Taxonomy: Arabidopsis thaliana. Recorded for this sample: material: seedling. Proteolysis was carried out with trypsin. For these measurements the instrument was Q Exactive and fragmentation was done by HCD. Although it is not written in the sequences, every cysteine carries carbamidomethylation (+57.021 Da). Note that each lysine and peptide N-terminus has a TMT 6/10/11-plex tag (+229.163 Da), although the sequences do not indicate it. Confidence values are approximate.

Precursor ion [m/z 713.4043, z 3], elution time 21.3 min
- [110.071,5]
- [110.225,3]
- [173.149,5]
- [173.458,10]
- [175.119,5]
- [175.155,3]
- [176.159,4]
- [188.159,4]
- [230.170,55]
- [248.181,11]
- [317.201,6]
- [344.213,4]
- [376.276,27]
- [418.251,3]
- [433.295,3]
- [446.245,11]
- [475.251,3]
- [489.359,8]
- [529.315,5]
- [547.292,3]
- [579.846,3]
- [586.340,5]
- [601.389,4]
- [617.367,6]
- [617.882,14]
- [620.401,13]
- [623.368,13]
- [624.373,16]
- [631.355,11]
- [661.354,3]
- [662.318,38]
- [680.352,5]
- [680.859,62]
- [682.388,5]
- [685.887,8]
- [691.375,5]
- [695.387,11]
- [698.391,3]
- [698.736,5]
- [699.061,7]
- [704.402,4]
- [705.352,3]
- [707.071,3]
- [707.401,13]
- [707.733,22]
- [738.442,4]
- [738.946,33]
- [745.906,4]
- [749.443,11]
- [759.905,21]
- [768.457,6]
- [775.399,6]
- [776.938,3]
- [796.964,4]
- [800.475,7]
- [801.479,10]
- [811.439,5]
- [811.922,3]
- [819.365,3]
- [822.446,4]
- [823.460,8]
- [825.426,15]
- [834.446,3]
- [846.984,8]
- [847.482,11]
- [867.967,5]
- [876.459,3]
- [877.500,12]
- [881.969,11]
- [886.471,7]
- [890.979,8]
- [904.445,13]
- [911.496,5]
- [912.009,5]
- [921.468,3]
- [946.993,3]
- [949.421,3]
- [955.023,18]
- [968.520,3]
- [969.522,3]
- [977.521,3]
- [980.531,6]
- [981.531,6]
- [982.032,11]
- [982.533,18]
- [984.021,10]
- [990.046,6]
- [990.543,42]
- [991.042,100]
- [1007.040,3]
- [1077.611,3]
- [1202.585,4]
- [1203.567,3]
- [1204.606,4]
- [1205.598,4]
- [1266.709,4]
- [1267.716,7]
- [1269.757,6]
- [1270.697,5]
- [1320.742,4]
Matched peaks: y1 at 376.276 | y2 at 489.359 | y3 at 620.401 | y4 at 749.443 | y5 at 877.500 | y6++ at 617.882 | y8++ at 738.946 | y10++ at 846.984 | y11++ at 911.496 | b1 at 317.201 | b2 at 446.245 | b3 at 547.292 | b4 at 662.318 | b5 at 775.399 | b6 at 904.445 | b7++ at 631.355 | b8++ at 695.387 | b9++ at 759.905 | b10++ at 825.426 | b11++ at 881.969 | a2 at 418.251 | p-H2O+++ at 707.401 | p-NH3+++ at 707.733 | whole tag at 230.170 | y10++ isotope at 847.482
Putative peptide: SETDLEKQEMIK (very high, 99%)
Modifications: only the fixed ones; Elemental formula: C84[13C]12H163N18[15N]3O30S; Calculated mass: 2137.1909 Da; Intensity explained: 39%; Backbone bonds with an ion: 11 of 11; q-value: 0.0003; Observed mass: 2137.191 Da